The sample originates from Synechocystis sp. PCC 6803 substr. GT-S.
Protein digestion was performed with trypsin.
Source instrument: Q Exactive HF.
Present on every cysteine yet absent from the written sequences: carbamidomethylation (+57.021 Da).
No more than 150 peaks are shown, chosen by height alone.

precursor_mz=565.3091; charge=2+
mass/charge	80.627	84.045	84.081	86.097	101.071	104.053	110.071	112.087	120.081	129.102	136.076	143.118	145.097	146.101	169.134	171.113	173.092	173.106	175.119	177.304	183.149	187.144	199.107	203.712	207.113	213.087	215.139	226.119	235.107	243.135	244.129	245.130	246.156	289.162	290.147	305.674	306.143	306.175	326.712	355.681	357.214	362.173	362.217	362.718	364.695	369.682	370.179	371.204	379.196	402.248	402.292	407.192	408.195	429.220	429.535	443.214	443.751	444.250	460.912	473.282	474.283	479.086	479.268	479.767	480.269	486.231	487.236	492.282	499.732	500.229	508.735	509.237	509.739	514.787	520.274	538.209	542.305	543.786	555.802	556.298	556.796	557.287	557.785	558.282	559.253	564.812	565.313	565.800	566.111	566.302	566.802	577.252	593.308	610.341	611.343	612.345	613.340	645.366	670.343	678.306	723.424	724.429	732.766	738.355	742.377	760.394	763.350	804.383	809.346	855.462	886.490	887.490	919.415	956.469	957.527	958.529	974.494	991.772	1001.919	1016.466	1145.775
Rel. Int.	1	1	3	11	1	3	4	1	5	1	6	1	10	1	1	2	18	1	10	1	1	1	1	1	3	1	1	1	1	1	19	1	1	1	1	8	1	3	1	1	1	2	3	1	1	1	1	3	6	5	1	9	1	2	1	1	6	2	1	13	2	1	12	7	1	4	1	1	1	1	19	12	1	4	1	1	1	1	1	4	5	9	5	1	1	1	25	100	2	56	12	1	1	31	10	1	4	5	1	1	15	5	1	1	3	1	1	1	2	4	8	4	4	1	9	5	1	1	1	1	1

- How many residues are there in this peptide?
  Residues: 10.

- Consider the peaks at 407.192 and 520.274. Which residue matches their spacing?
  A difference of 113.082 is observed; it matches leucine or isoleucine (L/I), residue mass 113.084.

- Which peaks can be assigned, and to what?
  175.119,y1+
289.162,y2+
402.248,y3+
473.282,y4+
610.341,y5+
305.674,y5++
723.424,y6+
362.217,y6++
886.490,y7+
443.751,y7++
957.527,y8+
479.268,y8++
514.787,y9++
173.092,b2+
244.129,b3+
407.192,b4+
520.274,b5+
226.119,b3-H2O+
355.681,b7-H2O++
145.097,a2+
379.196,a4+
492.282,a5+
556.298,parent-H2O++
556.796,parent-NH3++
565.313,parent++
207.113,internal AY-CO
235.107,internal AY
306.143,internal AAY
86.097,Imm-L/I
110.071,Imm-H
112.087,Imm-R-NH3
136.076,Imm-Y
146.101,a2+ isotope
245.130,b3+ isotope
306.175,y5++ isotope
362.718,y6++ isotope
408.195,b4+ isotope
444.250,y7++ isotope
474.283,y4+ isotope
479.767,y8++ isotope
480.269,y8++ 2nd isotope
611.343,y5+ isotope
612.345,y5+ 2nd isotope
724.429,y6+ isotope
887.490,y7+ isotope
958.529,y8+ isotope

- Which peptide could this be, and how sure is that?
  TAAYIHALNR, 99%

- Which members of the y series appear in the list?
  y1, y2, y3, y4, y5, y6, y7, y8 and y9.

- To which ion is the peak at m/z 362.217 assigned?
  At m/z 362.217 the ion is y6++, which denotes the last 6 residues (IHALNR), charge 2+.

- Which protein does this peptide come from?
  NADP-specific glutamate dehydrogenase (gdhA, P54386), residues 402 to 411.